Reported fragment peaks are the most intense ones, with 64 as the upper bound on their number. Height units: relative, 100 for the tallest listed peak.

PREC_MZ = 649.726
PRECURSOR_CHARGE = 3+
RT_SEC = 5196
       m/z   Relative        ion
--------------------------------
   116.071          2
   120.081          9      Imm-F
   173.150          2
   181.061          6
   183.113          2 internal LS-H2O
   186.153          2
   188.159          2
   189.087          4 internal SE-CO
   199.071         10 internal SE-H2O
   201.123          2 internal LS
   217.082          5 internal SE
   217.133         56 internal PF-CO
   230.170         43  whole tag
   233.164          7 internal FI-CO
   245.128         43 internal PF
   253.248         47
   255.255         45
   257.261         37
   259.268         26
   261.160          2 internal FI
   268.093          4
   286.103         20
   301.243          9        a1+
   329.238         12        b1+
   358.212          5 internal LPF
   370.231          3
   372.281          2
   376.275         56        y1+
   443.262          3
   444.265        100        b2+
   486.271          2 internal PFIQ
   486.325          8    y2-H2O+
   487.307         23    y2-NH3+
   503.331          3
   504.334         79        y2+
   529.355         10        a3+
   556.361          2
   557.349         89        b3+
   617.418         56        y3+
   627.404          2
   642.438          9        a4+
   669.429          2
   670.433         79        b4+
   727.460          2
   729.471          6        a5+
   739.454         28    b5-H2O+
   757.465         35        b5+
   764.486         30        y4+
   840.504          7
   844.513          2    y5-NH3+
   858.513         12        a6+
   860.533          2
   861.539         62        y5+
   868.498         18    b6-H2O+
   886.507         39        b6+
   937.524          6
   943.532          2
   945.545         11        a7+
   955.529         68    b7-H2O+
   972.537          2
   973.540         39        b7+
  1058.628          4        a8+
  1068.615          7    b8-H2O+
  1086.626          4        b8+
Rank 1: (tmt)-VDILSESLPFIQK(tmt) (firm, 99%)
Formula: C85[13C]8H153N17[15N]2O25 | Bond coverage: 12 of 12 | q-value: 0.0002 | Taxon: Pisum sativum

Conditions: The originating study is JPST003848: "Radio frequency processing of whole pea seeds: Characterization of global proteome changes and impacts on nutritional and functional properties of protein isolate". Organism(s): Lathyrus oleraceus subsp. oleraceus. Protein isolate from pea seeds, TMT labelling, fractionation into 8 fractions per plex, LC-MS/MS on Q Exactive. Peptides were produced with trypsin as the protease. Spectra from Q Exactive.